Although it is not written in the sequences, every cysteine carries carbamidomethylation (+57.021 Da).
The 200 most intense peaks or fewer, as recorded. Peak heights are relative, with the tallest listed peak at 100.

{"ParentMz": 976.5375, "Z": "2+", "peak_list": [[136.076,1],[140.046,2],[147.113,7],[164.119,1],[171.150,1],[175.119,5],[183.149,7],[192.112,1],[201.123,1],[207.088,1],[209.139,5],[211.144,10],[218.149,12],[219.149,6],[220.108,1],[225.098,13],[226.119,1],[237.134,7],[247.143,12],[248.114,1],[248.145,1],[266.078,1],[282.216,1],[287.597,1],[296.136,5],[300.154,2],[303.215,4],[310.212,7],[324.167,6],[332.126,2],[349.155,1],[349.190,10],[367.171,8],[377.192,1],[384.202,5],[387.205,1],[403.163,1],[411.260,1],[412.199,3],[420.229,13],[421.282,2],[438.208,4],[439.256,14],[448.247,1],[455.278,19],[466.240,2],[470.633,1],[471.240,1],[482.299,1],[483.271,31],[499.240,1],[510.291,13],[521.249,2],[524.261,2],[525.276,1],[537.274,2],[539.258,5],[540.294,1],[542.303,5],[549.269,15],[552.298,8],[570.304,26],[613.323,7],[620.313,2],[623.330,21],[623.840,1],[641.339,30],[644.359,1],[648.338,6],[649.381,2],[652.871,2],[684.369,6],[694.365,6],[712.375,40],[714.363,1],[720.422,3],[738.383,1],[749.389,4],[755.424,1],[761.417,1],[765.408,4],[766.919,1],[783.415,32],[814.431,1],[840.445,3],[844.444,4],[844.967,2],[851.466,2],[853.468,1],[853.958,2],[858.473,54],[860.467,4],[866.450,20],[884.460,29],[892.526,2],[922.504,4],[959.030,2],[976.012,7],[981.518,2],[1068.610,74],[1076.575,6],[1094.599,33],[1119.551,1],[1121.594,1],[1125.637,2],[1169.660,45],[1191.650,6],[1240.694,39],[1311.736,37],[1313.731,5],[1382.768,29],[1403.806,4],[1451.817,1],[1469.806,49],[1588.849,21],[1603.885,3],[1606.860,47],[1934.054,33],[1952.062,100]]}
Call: VFVHSAAATPIPLVEAMAK
Chance of being right: 99%
PTMs: none
Mass error: +0.2 ppm
Cleavages seen: 17 of 18
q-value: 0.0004
From protein: Uncharacterized protein (NEMVEDRAFT_v1g237598, A7SYK6)
Position in protein: 75-93
Order taken from the database: V1-F2
Marked peaks:
147.113  y1
218.149  y2
349.190  y3
420.229  y4
549.269  y5
648.338  y6
761.417  y7
858.473  y8
1068.610  y10
1169.660  y11
1240.694  y12
1311.736  y13
1382.768  y14
1469.806  y15
1606.860  y16
853.468  y17(2+)
247.143  b2
483.271  b4
570.304  b5
641.339  b6
712.375  b7
783.415  b8
884.460  b9
981.518  b10
1094.599  b11
1191.650  b12
652.871  b13(2+)
1403.806  b14
766.919  b15(2+)
1603.885  b16
201.123  y2-NH3
1588.849  y16-H2O
552.298  b5-H2O
623.330  b6-H2O
694.365  b7-H2O
765.408  b8-H2O
866.450  b9-H2O
219.149  a2
455.278  a4
755.424  a8
1952.062  precursor
183.149  int. PI-CO
207.088  int. HS-H2O
209.139  int. VH-CO
211.144  int. PI
225.098  int. HS
237.134  int. VH
296.136  int. HSA
300.154  int. VEA
310.212  int. PLV
324.167  int. VHS
332.126  int. EAM
367.171  int. HSAA
384.202  int. FVH
403.163  int. EAMA
421.282  int. PIPL
439.256  int. PLVE
510.291  int. PLVEA
248.145  b2+i

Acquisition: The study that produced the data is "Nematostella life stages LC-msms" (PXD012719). The sample under study is from Nematostella vectensis. The sample was digested using trypsin. The spectra were recorded on Q Exactive. Fragment peaks have been charge-reduced to 1+ wherever their charge could be determined.